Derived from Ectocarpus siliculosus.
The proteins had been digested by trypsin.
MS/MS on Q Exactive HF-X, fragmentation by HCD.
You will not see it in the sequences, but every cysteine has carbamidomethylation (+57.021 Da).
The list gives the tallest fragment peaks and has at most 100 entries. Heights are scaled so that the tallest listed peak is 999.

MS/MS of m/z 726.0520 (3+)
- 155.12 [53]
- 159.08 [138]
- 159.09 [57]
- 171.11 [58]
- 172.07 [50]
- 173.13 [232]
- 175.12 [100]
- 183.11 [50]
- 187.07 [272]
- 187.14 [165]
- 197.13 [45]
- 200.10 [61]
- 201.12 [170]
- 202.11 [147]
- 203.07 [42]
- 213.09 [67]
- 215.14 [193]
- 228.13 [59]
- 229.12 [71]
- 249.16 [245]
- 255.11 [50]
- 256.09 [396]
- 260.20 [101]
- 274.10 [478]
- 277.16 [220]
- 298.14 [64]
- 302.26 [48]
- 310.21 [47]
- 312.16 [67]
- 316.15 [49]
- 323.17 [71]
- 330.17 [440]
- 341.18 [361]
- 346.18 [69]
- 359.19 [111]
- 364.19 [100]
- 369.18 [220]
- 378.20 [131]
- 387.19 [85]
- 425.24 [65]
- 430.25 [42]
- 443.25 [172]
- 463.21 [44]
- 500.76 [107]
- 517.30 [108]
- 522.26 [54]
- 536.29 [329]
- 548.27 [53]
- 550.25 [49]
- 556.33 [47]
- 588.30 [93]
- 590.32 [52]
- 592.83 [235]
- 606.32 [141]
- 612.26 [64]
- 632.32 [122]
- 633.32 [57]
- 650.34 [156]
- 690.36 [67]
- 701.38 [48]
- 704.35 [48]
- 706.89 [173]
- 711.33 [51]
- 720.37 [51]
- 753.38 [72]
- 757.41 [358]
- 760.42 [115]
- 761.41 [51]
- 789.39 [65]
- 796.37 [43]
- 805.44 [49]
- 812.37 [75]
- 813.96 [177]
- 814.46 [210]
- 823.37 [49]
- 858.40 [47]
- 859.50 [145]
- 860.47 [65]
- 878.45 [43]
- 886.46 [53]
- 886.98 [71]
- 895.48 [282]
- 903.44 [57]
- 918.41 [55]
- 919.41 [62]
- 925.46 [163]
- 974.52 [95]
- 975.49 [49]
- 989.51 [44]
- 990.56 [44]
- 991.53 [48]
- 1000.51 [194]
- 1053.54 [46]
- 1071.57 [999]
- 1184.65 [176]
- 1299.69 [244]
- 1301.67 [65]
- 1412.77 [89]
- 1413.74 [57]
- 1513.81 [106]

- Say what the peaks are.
  y2 +LK: 260.20
y4 +EQ: 517.30
y5 +D: 632.32
y6 +K: 760.42
y7^2 +V: 430.25
y8 +D: 974.52
y9 +P: 1071.57
y9^2: 536.29
y10 +L: 1184.65
y10^2: 592.83
y11 +D: 1299.69
y11^2: 650.34
y12 +L: 1412.77
y12^2: 706.89
y13 +T: 1513.81
y13^2: 757.41
y14^2 +L: 813.96
y15^2 +Y: 895.48
b2 +AD: 187.07
b3 +S: 274.10
b4 +I: 387.19
b5 +Y: 550.25
y14-NH3^2: 805.44
b3-H2O: 256.09
b4-H2O: 369.18
a2: 159.08
a4: 359.19
a5: 522.26
p-NH3^3: 720.37
int(SI-CO): 173.13
int(SI-H2O): 183.11
int(LT-CO): 187.14
int(LT-H2O): 197.13
int(SI): 201.12
int(DS): 203.07
int(PD): 213.09
int(LT): 215.14
int(LD): 229.12
int(IY-CO): 249.16
int(IY): 277.16
int(DSI-H2O): 298.14
int(PDV): 312.16
int(DSI): 316.15
int(TLD): 330.17
int(SIY-H2O): 346.18
int(SIY): 364.19
int(YLT): 378.20
int(LPDV): 425.24
int(LTLD): 443.25
y14^2 M+1: 814.46

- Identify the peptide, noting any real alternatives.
  ADSIYLTLDLPDVKDEQLK
Confidence: 99%

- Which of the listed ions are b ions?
  b2, b3, b4 and b5.